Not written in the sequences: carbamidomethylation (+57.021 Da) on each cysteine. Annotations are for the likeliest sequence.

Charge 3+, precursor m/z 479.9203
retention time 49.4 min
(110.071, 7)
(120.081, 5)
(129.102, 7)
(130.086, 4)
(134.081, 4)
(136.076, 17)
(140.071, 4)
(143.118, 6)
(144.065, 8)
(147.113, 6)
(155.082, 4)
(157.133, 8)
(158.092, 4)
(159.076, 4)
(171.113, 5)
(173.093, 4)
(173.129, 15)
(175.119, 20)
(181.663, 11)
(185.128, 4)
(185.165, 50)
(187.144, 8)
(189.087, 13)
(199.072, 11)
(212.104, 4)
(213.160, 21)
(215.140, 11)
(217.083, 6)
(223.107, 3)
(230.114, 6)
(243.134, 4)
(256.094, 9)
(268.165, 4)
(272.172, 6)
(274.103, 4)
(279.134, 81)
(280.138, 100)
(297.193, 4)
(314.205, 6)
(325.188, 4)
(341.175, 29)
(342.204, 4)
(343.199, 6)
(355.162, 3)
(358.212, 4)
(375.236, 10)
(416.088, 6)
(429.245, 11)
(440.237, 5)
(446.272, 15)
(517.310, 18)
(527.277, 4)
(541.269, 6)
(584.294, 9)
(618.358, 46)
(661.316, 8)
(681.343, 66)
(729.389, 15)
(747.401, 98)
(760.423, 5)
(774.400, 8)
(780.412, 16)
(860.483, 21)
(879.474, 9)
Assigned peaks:
- y1, 175.119
- y3, 440.237
- y5, 584.294
- y6, 681.343
- y6 2+, 341.175
- y7, 780.412
- y8, 879.474
- b2, 217.083
- b3, 274.103
- y1-NH3, 158.092
- b2-H2O, 199.072
- b3-H2O, 256.094
- a2, 189.087
- int(TGA-H2O), 212.104
- int(TGA), 230.114
- int(TLV), 314.205
- int(GATL), 343.199
- imm(H), 110.071
Matches:
1. DTGATLVVPGSHQR [0.99]
Formula: C60H100N20O21
Monoisotopic mass: 1436.7372 Da
Precursor error: +1.3 ppm
Cleavages seen: 8 of 13
From protein: Uncharacterized protein Rv1501 (Rv1501, P9WI91)
Residues: 152-165
Species: Mycobacterium tuberculosis
Order not fixed by the main ion series: D1-T2, A4-L6, G10-S11, H12-Q13
Looks chimeric with: VLETAASLR, charge 2, m/z 480.28; its peaks: b2 213.160, b3 342.204, y3 375.236, y4 446.272, y5 517.310, y6 618.358, y7 747.401, y8 860.483

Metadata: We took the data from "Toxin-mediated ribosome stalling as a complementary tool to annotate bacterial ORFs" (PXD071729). The sample under study is from Mycobacterium tuberculosis H37Rv. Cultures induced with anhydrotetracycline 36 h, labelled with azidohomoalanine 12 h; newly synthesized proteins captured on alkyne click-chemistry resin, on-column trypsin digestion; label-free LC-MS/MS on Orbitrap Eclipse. The sample was digested using trypsin. The instrument in this experiment was Orbitrap Eclipse.